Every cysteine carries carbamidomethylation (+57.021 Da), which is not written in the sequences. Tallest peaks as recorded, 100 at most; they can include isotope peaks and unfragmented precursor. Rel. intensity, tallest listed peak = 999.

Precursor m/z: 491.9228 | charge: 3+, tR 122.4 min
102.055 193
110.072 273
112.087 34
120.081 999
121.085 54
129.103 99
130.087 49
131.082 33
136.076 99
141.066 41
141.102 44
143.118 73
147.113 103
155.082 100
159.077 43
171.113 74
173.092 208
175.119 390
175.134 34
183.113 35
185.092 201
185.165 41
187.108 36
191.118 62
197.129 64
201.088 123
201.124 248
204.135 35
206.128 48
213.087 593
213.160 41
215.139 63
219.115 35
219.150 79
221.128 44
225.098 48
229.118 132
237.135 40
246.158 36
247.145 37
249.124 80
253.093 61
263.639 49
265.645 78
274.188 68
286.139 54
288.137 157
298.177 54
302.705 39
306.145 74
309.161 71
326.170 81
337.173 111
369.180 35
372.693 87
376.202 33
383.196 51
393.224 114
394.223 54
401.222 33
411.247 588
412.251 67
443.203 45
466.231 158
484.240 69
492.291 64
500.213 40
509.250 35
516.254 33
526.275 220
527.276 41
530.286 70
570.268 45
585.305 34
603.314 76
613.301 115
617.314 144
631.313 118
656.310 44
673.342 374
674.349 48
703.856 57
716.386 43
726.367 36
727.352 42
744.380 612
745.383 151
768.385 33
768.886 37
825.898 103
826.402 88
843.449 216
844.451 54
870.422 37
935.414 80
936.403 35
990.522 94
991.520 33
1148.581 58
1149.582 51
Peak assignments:
ion	m/z
y1 +R	175.119
y2 +V	274.188
y3 +H	411.247
y3 2+	206.128
y4 +D	526.275
y4 2+	263.639
y5 +F	673.342
y5 2+	337.173
y6 +A	744.380
y6 2+	372.693
y7 +V	843.449
y8 +F	990.522
y10 +GT	1148.581
b2 +PD	213.087
b3 +I	326.170
b4 +G	383.196
b5 +T	484.240
b6 +F	631.313
y4-NH3	509.250
y5-NH3	656.310
y6-H2O	726.367
y6-NH3	727.352
b5-H2O	466.231
b6-H2O	613.301
a2	185.092
a3	298.177
a6	603.314
internal-GT-CO	131.082
internal-GT-H2O	141.066
internal-IG-CO	143.118
internal-GT	159.077
internal-IG	171.113
internal-AF-CO	191.118
internal-DI-CO	201.124
internal-AF	219.115
internal-FV-CO	219.150
internal-TF-CO	221.128
internal-DH-CO	225.098
internal-DI	229.118
internal-HV	237.135
internal-FV	247.145
internal-TF	249.124
internal-DH	253.093
internal-DIG	286.139
internal-GTF	306.145
imm H	110.072
imm R-NH3	112.087
imm F	120.081
imm F 13C	121.085
y3 13C	412.251
y4 13C	527.276
y5 13C	674.349
y6 13C	745.383
y7 13C	844.451
y8 13C	991.520
y10 13C	1149.582
Peptide: PDIGTFVAFDHVR
Confidence: 0.99
Elemental formula: C68H100N18O19 | Theoretical neutral mass: 1472.7412 Da | Mass error: +3.6 ppm | Share of listed intensity explained: 72% | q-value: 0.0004 | From protein: 4-hydroxyphenylpyruvate dioxygenase (hpd-1, Q22633) | Residues: 10-22 | Stretches of unproven order: P1-D2

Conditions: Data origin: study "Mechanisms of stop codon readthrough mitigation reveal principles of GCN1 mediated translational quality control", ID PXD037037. The study covers Caenorhabditis elegans and Homo sapiens. Proteins were subjected to digestion with trypsin. The mass spectrometer used was Q Exactive HF, with HCD as the fragmentation method.